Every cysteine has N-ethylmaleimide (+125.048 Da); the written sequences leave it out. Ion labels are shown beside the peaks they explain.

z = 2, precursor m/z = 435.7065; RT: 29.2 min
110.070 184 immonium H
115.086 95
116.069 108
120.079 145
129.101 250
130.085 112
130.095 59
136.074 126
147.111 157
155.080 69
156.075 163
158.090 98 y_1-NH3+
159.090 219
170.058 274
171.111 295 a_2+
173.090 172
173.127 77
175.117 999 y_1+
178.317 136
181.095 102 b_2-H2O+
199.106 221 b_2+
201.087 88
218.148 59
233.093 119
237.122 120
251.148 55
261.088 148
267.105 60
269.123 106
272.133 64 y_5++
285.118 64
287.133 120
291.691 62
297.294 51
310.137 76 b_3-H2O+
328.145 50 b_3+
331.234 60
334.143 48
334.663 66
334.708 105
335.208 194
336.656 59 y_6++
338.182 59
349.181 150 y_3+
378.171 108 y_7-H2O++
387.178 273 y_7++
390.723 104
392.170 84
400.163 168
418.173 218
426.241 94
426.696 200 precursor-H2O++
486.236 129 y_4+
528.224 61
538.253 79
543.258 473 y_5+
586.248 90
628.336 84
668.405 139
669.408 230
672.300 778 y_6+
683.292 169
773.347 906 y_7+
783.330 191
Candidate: PTEGHSSR
Assignment confidence: very strong
Mods: none
Elemental formula: C34H55N13O14
Intensity explained: 49%
Bond coverage: 6 of 7
Cleavage: one end was not made by the enzyme
Order not fixed by the main ion series: none

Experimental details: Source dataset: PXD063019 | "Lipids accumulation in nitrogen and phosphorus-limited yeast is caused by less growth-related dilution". Species in the dataset: Yarrowia lipolytica and Rhodotorula toruloides. Recorded for this sample: strain: IFO0880; material: cells; method: label-free data-dependent acquisition, Orbitrap Fusion Lumos. The proteins were cleaved with trypsin. Fragmentation technique: HCD.